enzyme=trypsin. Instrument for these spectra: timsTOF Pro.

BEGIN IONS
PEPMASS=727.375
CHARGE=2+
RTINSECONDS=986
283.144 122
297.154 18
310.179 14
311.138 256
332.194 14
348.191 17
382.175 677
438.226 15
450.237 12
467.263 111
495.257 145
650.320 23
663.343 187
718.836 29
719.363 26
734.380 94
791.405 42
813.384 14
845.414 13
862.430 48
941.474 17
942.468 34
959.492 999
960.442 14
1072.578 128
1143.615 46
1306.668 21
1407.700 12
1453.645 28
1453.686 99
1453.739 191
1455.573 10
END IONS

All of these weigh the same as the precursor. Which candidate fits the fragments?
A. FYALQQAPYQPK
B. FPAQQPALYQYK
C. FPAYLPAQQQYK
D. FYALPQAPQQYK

D; FYALPQAPQQYK.

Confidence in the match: near certain
What each peak is: 310.179: y2, 438.226: y3, 663.343: y5, 734.380: y6, 862.430: y7, 959.492: y8, 1072.578: y9, 1143.615: y10, 1306.668: y11, 311.138: b2, 382.175: b3, 495.257: b4, 791.405: b7, 845.414: y7-NH3, 942.468: y8-NH3, 283.144: a2, 467.263: a4, 1453.739: parent, 297.154: internal-PQA, 348.191: internal-YAL, 650.320: internal-PQAPQQ